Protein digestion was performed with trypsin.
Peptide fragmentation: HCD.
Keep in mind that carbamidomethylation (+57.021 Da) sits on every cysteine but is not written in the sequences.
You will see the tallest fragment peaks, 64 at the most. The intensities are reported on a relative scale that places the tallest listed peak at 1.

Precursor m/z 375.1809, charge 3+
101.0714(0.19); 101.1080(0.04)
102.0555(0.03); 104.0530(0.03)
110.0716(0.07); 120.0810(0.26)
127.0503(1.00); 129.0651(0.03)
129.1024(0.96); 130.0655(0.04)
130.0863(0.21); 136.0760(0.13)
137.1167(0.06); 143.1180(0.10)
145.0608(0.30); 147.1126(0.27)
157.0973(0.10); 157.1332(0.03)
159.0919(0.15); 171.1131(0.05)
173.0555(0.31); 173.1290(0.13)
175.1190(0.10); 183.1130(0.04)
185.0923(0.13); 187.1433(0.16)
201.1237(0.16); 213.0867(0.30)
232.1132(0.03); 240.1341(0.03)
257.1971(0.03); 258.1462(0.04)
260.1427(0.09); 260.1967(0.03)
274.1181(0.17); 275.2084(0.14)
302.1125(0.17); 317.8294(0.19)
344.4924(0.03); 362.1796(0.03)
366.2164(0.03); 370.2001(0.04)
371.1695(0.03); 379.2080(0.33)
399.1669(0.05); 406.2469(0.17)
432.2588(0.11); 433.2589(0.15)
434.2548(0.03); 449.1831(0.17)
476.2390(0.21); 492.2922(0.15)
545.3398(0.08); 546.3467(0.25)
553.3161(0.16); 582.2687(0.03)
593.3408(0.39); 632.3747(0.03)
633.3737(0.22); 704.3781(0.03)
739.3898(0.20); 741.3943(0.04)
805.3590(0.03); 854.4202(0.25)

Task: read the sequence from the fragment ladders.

The 3+ precursor at m/z 375.1809 corresponds to a neutral mass of 1122.521 Da.

We read the y series from the C-terminus, starting from water plus a proton (19.018):
y1 147.1126: +128.0948 = K
y2 275.2084: +128.0958 = K
y3 406.2469: +131.0385 = M
y4 553.3161: +147.0692 = F
y5 739.3898: +186.0737 = W
y6 854.4202: +115.0304 = a mass that would fit D
Step from the final y ion to the whole peptide (MH+): 269.11 = a gap, left open

Combined: [269.11 Da][115.0304 Da]WFMKK. These steps give only the mass of each gap.

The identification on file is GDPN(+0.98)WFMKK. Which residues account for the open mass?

GDP accounts for the 269.11 gap (calc. 269.101).
N(+0.98) accounts for the 115.0304 gap (calc. 115.027).
Its calculated mass is 1122.517 Da, and the precursor gives 1122.521.

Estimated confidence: almost certain, 99%
Ion assignments: 129.1024 y1-H2O | 173.0555 b2 | 145.0608 a2 | 147.1126 y1 | 120.0810 imm F | 854.4202 y6 | 476.2390 y7²⁺ | 130.0863 y1-NH3 | 739.3898 y5 | 317.8294 y7³⁺ | 406.2469 y3 | 449.1831 internal N(+0.98)WF | 553.3161 y4 | 159.0919 imm W | 275.2084 y2 | 399.1669 internal PN(+0.98)W | 370.2001 y5²⁺ | 101.1080 imm K | 104.0530 imm M | 257.1971 y2-H2O